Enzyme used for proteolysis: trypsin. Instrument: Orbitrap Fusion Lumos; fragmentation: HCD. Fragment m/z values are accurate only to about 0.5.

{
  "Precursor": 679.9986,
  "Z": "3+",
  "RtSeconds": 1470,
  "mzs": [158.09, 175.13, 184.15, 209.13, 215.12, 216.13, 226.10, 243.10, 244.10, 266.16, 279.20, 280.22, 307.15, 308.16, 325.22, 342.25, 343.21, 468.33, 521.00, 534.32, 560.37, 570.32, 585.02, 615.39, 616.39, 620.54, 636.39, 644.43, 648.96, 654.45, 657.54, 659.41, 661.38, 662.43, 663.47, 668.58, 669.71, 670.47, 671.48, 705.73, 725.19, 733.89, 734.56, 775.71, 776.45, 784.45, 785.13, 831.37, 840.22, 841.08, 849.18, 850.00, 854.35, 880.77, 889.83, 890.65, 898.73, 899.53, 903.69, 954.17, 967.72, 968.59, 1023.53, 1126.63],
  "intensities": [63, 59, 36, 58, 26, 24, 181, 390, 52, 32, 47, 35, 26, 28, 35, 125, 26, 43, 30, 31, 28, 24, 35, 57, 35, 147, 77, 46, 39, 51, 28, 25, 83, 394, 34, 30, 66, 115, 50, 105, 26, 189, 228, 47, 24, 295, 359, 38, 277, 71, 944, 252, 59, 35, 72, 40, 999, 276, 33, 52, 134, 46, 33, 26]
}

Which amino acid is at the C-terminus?
R, arginine.

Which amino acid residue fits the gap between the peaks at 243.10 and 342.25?
They sit 99.15 apart, and that matches valine (V) (residue mass 99.07).

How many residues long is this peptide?
19 residues long.

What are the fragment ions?
y1+ at 175.13 | y3+ at 468.33 | y5+ at 654.45 | y9++ at 521.00 | y10++ at 585.02 | y11++ at 620.54 | y13++ at 705.73 | y14++ at 733.89 | y15++ at 784.45 | y16++ at 849.18 | y17++ at 898.73 | b2+ at 243.10 | b3+ at 342.25 | y1-NH3+ at 158.09 | b2-NH3+ at 226.10 | b3-NH3+ at 325.22 | a2+ at 215.12 | y16-H2O++ or y16-NH3++ at 840.22

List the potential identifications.
NQVETGAVAQGEAEGEHRR
Match confidence: 99%

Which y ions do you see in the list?
y1, y3, y5, y9, y10, y11, y13, y14, y15, y16 and y17.

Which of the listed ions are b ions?
b2 and b3.

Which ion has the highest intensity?
The ion observed at m/z 898.73 is y17++. It represents the last 17 residues (VETGAVAQGEAEGEHRR), charge 2+.